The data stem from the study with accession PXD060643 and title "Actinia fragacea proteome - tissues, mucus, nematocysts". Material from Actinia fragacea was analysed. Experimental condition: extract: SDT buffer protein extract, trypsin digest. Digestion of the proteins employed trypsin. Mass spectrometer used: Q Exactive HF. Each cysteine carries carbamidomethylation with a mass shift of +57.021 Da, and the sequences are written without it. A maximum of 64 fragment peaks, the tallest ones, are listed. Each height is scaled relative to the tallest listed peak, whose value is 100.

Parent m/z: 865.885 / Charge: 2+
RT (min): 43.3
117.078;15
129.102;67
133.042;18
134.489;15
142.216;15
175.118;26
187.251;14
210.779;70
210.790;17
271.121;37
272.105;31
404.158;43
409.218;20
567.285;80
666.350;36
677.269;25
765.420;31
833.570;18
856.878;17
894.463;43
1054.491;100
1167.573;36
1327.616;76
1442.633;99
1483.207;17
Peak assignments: 175.118 y1 +R; 409.218 y3 +YA; 567.285 y5 +SA; 666.350 y6 +V; 765.420 y7 +V; 894.463 y8 +E; 1054.491 y9 +C; 1167.573 y10 +L; 1327.616 y11 +C; 1442.633 y12 +D; 404.158 b3 +CKD; 677.269 b5 +CL; 271.121 b2-H2O; 272.105 b2-NH3; 133.042 a1; 856.878 prec-H2O++
Best candidate: CKDCLCEVVSAYAR - 99%
Mods: only the fixed ones
Chemical formula: C70H115N21O24S3
Calculated monoisotopic mass: 1729.7586 Da
Backbone bonds with an ion: 10 of 13
Source protein: Mucin-5AC-like (LOC116293413, A0A6P8HLS4)
Residues: 1160-1173